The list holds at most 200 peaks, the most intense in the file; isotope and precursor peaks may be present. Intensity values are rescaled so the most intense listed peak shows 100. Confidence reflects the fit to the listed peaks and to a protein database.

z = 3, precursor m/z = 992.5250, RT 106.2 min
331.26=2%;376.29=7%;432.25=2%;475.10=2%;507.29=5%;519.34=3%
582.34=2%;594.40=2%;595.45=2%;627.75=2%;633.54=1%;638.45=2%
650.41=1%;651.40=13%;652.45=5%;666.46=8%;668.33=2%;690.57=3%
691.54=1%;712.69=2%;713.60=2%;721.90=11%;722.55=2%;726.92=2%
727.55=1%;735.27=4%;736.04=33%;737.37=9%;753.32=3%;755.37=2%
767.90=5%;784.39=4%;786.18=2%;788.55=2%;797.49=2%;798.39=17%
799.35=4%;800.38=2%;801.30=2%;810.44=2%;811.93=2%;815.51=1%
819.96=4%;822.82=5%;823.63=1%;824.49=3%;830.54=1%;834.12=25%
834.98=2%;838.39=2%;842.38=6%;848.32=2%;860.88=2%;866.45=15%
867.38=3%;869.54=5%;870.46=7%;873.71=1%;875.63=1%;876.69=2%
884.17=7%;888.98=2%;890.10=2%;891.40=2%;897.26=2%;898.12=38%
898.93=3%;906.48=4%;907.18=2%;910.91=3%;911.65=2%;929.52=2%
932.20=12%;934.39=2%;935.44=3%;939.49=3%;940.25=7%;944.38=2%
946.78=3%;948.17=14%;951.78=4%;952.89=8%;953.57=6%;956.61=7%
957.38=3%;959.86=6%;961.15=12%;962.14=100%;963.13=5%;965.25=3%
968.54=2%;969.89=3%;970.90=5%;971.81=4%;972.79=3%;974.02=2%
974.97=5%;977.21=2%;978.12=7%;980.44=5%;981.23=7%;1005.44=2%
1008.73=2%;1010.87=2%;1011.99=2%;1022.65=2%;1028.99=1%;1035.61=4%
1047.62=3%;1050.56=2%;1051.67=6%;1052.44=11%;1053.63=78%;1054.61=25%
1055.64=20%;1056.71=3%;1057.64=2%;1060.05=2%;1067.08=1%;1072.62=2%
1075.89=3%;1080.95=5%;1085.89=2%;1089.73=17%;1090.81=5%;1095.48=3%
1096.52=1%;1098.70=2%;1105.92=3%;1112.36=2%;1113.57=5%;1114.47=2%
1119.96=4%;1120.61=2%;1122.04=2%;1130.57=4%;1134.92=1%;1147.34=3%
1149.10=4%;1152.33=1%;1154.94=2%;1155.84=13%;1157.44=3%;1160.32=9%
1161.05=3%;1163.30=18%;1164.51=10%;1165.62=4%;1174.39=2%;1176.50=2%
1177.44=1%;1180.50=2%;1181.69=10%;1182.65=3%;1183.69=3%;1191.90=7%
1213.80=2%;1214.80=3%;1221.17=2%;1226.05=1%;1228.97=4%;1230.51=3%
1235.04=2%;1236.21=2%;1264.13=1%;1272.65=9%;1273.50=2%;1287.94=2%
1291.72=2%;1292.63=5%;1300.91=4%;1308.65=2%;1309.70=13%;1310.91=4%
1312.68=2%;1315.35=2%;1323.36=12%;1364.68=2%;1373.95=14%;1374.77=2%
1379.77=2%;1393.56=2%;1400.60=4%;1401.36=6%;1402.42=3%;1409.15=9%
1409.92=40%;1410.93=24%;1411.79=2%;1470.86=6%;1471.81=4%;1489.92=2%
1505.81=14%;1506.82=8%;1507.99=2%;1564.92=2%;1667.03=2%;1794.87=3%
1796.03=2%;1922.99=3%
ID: (+229.16)-TTSFAESC(+57.02)K(+229.16)PVQQPSAFGSMK(+229.16)
ID confidence: very high
Next best: none found
Chemical formula: C122[13C]12H214N29[15N]3O39S2; Calculated mass: 2974.5501 Da; Precursor error: +1.0 ppm; Matched intensity: 50%; Cleavages seen: 19 of 20; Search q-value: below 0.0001; From protein: Glycogen synthase kinase-3 beta (GSK3B, P49841); Position in protein: 7-27; Order taken from the database: S7-C8
Labelled peaks: 376.29 [y1+] | 507.29 [y2+] | 594.40 [y3+] | 651.40 [y4+] | 798.39 [y5+] | 869.54 [y6+] | 956.61 [y7+] | 1053.63 [y8+] | 1181.69 [y9+] | 1309.70 [y10+] | 1505.81 [y12+] | 932.20 [y13++] | 1155.84 [y17++] | 1272.65 [y19++] | 1323.36 [y20++] | 432.25 [b2+] | 519.34 [b3+] | 666.46 [b4+] | 737.37 [b5+] | 866.45 [b6+] | 1113.57 [b8+] | 1470.86 [b9+] | 736.04 [b9++] | 784.39 [b10++] | 1667.03 [b11+] | 834.12 [b11++] | 1794.87 [b12+] | 898.12 [b12++] | 1922.99 [b13+] | 962.14 [b13++] | 1089.73 [b16++] | 1163.30 [b17++] | 939.49 [y7-NH3+] | 1035.61 [y8-H2O+] | 935.44 [b7-H2O+] | 1095.48 [b8-H2O+] | 652.45 [y4+ M+1] | 799.35 [y5+ M+1] | 867.38 [b6+ M+1] | 1054.61 [y8+ M+1] | 1096.52 [b8-H2O+ M+1] | 1114.47 [b8+ M+1] | 1471.81 [b9+ M+1] | 1506.82 [y12+ M+1] | 1796.03 [b12+ M+1]

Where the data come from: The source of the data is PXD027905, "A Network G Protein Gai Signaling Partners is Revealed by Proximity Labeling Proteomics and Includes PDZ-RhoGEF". In terms of species, the sample is from Homo sapiens. Digest: trypsin. These are CID spectra acquired on Orbitrap Fusion. The fragment scans are low resolution (about ±0.5 m/z).